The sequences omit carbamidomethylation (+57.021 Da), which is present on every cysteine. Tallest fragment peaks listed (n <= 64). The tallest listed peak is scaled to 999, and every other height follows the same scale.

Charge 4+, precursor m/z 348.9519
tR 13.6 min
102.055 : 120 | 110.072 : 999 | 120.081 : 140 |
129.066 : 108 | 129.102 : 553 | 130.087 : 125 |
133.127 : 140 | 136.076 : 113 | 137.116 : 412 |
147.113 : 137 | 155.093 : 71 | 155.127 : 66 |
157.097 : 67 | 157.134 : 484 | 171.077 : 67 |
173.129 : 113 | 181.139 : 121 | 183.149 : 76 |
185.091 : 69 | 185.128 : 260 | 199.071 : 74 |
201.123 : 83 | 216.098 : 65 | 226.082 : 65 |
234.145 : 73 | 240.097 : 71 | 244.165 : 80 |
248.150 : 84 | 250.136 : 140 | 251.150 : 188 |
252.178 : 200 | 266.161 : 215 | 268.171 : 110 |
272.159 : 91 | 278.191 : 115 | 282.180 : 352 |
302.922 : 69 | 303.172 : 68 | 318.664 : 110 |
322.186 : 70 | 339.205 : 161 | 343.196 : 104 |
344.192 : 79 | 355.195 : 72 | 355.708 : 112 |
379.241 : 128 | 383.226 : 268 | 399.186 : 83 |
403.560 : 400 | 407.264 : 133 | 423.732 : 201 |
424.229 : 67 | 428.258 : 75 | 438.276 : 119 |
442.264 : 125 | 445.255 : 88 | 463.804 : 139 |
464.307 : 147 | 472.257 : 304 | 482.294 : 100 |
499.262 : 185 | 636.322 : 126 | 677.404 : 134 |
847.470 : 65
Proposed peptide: ALHKPPLHHQSK, 99%
Elemental formula: C63H101N21O15
Calculated monoisotopic mass: 1391.7786 Da
Precursor error: -0.1 ppm
Protein match: Cleavage and polyadenylation specificity factor subunit 1 (CPSF1, Q10570)
Residues: 683-694
Species: Homo sapiens
Measured neutral mass: 1391.778 Da
Stretches of unproven order: A1-L2, P6-L7, H9-Q10
Peak assignments:
110.072 → immonium H
129.102 → y1-H2O
130.087 → y1-NH3
147.113 → y1
157.134 → a2
185.128 → b2
234.145 → y2
250.136 → y4++
302.922 → y10++++
303.172 → y10++++ iso1
318.664 → y5++
322.186 → b3
344.192 → y3-H2O
379.241 → b7++
403.560 → y10+++
423.732 → y7++
445.255 → int(PPLH)
472.257 → y8++
499.262 → y4
636.322 → y5

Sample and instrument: The material is from Homo sapiens. Sample details: extract: whole proteome; method: triplex SILAC (light/medium/heavy), basic reversed-phase fractionation, Q Exactive; silac mix: light DMSO, medium lenalidomide 1 uM, heavy lenalidomide 10 uM; fraction: 01. The data were collected using HCD fragmentation.